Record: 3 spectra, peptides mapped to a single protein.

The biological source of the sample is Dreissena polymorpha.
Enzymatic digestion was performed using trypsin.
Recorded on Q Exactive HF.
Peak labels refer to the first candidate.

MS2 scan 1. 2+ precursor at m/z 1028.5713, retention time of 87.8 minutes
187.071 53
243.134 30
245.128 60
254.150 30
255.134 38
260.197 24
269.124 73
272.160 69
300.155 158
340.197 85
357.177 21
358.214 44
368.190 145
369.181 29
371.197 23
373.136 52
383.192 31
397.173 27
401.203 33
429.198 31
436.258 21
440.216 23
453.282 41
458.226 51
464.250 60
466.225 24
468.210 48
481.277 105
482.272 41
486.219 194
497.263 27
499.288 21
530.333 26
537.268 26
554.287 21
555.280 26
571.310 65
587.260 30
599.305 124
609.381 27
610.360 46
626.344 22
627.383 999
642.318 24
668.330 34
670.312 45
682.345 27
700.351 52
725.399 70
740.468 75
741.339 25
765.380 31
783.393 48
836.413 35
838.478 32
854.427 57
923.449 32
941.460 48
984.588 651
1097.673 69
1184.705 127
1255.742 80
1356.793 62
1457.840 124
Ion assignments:
260.197: y2 +LK
530.333: y5 +GNV
627.383: y6 +P
740.468: y7 +I
984.588: y9 +PF
1097.673: y10 +I
1184.705: y11 +S
1255.742: y12 +A
1356.793: y13 +T
1457.840: y14 +T
187.071: b2 +DA
300.155: b3 +I
429.198: b4 +E
486.219: b5 +G
599.305: b6 +I
700.351: b7 +T
610.360: y6-NH3
468.210: b5-H2O
682.345: b7-H2O
783.393: b8-H2O
854.427: b9-H2O
941.460: b10-H2O
272.160: a3
401.203: a4
458.226: a5
571.310: a6
243.134: int IE
245.128: int PF
269.124: int PGN
358.214: int IPF
481.277: int PGNVL
ID: DAIEGITTASIPFIPGNVLK
Confidence: secure, 99%
Other possibilities: none in contention

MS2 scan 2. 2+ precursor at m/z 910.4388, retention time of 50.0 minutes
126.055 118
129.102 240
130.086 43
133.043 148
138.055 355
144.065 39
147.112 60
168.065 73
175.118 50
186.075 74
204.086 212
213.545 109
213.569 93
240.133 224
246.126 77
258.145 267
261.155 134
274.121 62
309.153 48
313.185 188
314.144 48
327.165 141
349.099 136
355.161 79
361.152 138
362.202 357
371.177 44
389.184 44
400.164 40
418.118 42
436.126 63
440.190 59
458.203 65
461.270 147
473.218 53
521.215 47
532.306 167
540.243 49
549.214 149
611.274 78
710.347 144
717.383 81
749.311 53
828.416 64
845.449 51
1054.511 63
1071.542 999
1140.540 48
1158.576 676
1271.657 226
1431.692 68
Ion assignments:
147.112: y1 +K
261.155: y2 +N
362.202: y3 +T
461.270: y4 +V
532.306: y5 +A
717.383: y7 +GQ
845.449: y8 +Q
1071.542: y10 +PE
1158.576: y11 +S
1271.657: y12 +L
1431.692: y13 +C(cam)
258.145: b3 +LSG
389.184: b4 +M
549.214: b5 +C(cam)
129.102: y1-H2O
130.086: y1-NH3
828.416: y8-NH3
1054.511: y10-NH3
240.133: b3-H2O
371.177: b4-H2O
246.126: int C(cam)L-CO
274.121: int C(cam)L
314.144: int QGQ
349.099: int GMC(cam)
355.161: int PEQ
361.152: int C(cam)LS
458.203: int C(cam)LSP
540.243: int PEQGQ
611.274: int PEQGQA
133.043: C(cam) immonium
ID: LSGMC(cam)LSPEQGQAVTNK
Confidence: secure, 99%
Other possibilities: none in contention

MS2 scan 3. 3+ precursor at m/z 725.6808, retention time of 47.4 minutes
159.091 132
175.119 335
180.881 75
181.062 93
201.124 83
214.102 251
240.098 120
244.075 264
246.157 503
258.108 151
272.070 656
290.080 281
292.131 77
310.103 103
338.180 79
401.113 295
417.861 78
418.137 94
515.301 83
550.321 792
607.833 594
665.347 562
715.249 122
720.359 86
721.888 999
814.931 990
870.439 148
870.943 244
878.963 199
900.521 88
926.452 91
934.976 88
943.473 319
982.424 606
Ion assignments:
175.119: y1 +R
246.157: y2 +A
550.321: y10^2
607.833: y11^2 +D
665.347: y12^2 +D
721.888: y13^2 +L
814.931: y14^2 +W
878.963: y15^2 +Q
943.473: y16^2 +E
290.080: b2 +EC(cam)
870.439: y15-NH3^2
934.976: y16-NH3^2
272.070: b2-H2O
401.113: b3-H2O
715.249: b5-H2O
240.098: int EQ-H2O
258.108: int EQ
418.137: int C(cam)EQ
159.091: W immonium
870.943: y15-NH3^2 M+1
ID: EC(cam)EQWLDDAGRAQLKEAR
Confidence: secure, 99%
Other possibilities: none in contention

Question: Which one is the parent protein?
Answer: Uncharacterized protein (DPMN_026950, A0A9D4RET4).

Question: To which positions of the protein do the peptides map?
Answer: LSGMCLSPEQGQAVTNK (87-103), ECEQWLDDAGRAQLKEAR (164-181), DAIEGITTASIPFIPGNVLK (424-443).

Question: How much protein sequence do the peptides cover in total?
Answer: A total of 55 of 621 residues (9%).